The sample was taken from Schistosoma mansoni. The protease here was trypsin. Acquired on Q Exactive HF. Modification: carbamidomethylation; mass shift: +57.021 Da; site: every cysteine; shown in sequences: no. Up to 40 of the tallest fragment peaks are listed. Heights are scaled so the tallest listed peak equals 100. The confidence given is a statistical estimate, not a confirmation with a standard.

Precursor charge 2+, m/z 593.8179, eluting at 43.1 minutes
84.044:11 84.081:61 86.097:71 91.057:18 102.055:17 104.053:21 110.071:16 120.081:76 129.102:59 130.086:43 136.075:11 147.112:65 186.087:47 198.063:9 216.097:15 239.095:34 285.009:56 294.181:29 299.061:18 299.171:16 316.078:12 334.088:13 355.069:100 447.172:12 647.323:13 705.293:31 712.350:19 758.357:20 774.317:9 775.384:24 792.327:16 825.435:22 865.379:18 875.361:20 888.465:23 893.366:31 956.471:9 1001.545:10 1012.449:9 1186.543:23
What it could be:
  ANLIQIEEEK - confident
Mods: none
Formula: C51H87N13O19
Mass error: -2.4 ppm
Explained intensity: 43%
Bond coverage: 5 of 9
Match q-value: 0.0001
From protein: Transport and Golgi organization protein 1 (A0A3Q0KDP6)
Protein's organism: Schistosoma mansoni
Observed mass: 1185.621 Da
Residues whose order the peaks leave open: A1-N2, I6-E9
Matched peaks: y1+ at 147.112 | y5+ at 647.323 | y6+ at 775.384 | y7+ at 888.465 | y8+ at 1001.545 | b2+ at 186.087 | b3+ at 299.171 | y1-H2O+ at 129.102 | y1-NH3+ at 130.086 | y6-NH3+ at 758.357 | immonium E-H2O at 84.044 | immonium K-NH3 at 84.081 | immonium L/I at 86.097 | immonium E at 102.055